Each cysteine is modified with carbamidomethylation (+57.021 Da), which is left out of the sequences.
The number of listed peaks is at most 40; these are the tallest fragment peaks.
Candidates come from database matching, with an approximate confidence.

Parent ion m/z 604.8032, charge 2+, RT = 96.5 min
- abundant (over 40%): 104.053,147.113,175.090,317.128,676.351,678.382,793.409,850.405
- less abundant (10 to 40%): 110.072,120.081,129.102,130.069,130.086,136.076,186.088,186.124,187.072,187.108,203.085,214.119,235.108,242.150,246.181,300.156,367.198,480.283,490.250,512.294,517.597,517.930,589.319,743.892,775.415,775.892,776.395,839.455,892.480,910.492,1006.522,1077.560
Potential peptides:
* MANVDPTIGYK (near certain)
Modifications: none
Monoisotopic mass: 1207.5907 Da
Bonds covered: 8 of 10
From protein: Short/branched chain specific acyl-CoA dehydrogenase, mitochondrial (ACADSB, P45954)
Protein positions: 220-230
Observed mass: 1207.592 Da
Interpreted peaks: 147.113 (y1), 367.198 (y3), 480.283 (y4), 678.382 (y6), 793.409 (y7), 892.480 (y8), 1006.522 (y9), 1077.560 (y10), 203.085 (b2), 317.128 (b3), 129.102 (y1-H2O), 130.086 (y1-NH3), 175.090 (a2), 186.088 (internal-AN), 186.124 (internal-NV-CO), 214.119 (internal-NV), 104.053 (immonium M), 136.076 (immonium Y)

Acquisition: The analysed material came from Homo sapiens. Sample conditions: method: Q Exactive, LC-MS/MS. How were the ions fragmented? By HCD.